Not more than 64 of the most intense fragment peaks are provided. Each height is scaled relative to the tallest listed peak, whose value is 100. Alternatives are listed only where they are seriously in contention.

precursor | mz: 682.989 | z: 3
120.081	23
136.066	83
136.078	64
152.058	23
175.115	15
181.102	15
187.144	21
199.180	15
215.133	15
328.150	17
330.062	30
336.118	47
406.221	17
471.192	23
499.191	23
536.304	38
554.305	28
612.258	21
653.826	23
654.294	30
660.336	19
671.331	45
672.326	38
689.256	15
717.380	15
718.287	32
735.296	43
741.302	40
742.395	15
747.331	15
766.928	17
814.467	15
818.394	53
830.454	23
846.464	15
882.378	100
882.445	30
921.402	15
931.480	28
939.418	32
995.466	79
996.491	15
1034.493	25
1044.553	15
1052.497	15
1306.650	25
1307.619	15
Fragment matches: 175.115 = y1; 882.378 = y7; 995.466 = y8; 1306.650 = y11; 653.826 = y11(2+); 336.118 = b3; 499.191 = b4; 612.258 = b5; 741.302 = b6; 939.418 = b8; 1052.497 = b9; 718.287 = y6-NH3; 1044.553 = y9-CH4SO; 921.402 = b8-H2O; 1034.493 = b9-H2O; 328.150 = int. EPT; 120.081 = immonium F; 136.078 = immonium Y
Hits:
1) DGYYLEPTILFGQNNM(+15.99)R (confidence 99%)
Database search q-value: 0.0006
Observed mass: 2045.945 Da

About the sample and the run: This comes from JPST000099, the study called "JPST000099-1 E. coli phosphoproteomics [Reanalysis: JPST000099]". The sample is from Escherichia coli. Conditions of this sample: extract: phosphopeptide enrichment. For digestion, trypsin was used. Tandem mass spectra were obtained on TripleTOF 5600.